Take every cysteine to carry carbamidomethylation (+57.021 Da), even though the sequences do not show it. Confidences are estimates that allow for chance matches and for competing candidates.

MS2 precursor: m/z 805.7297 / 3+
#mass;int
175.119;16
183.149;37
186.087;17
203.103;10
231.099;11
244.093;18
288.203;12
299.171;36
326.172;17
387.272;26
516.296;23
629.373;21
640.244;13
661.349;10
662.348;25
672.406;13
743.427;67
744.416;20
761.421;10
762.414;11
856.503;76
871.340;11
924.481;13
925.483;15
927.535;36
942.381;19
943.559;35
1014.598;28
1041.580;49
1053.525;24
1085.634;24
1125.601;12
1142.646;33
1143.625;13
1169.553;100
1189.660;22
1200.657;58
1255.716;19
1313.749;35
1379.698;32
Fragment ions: 175.119 -> y1 +R | 288.203 -> y2 +L | 516.296 -> y4 +NN | 629.373 -> y5 +L | 743.427 -> y6 +N | 856.503 -> y7 +L | 927.535 -> y8 +A | 1041.580 -> y9 +N | 1142.646 -> y10 +T | 1255.716 -> y11 +L | 244.093 -> b2 +QD | 1125.601 -> y10-NH3 | 640.244 -> b6-NH3 | 871.340 -> b8-H2O | 942.381 -> b9-H2O | 299.171 -> int NAL
Proposed peptide: QDMPNAMTAAELTNALNLNNLR 99%
PTMs: none; Elemental formula: C99H167N31O35S2; Monoisotopic mass: 2414.1682 Da; Error: -0.4 ppm; Explained intensity: 43%; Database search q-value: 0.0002; Taxon: Spodoptera frugiperda; Observed mass: 2414.167 Da; Residues whose order the peaks leave open: Q1-D2, M3-E11

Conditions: The study's record names Spodoptera frugiperda and Trichoplusia ni. Proteolytic enzyme: trypsin. These are deconvoluted peaks, so an ion of higher charge, the precursor included, can appear at its 1+ m/z.